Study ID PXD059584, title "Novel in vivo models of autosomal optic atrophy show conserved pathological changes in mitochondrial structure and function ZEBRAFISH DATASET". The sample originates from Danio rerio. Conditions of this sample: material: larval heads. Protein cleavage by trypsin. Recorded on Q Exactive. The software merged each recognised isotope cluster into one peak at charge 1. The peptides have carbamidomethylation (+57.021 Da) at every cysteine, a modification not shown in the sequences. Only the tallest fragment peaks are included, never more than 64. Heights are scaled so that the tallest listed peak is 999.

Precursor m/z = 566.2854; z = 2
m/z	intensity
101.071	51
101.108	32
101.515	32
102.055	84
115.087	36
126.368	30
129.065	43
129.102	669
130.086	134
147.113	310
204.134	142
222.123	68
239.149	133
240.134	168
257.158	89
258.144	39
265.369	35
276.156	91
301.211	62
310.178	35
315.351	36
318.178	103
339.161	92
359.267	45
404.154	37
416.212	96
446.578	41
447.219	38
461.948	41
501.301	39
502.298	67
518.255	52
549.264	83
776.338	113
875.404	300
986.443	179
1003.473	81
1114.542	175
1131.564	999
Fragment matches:
* 101.071 = Imm-Q
* 101.108 = a1
* 102.055 = Imm-E
* 129.102 = y1-18
* 130.086 = y1-17
* 147.113 = y1
* 204.134 = y2
* 239.149 = b2-18
* 240.134 = b2-17
* 257.158 = b2
* 318.178 = y3
* 447.219 = y4
* 518.255 = y5
* 776.338 = y7
* 875.404 = y8
* 986.443 = y9-17
* 1003.473 = y9
* 1131.564 = p
Proposed sequence: KQVEEAENGK, high
Mass error: -0.5 ppm | Share of listed intensity explained: 75% | Bonds covered: 8 of 9 | From protein: Prothymosin alpha-A (ptmaa, Q6NV32) | Residues: 21-30 | Protein's organism: Danio rerio | Neutral mass: 1130.556 Da | Residues the ladder does not order: none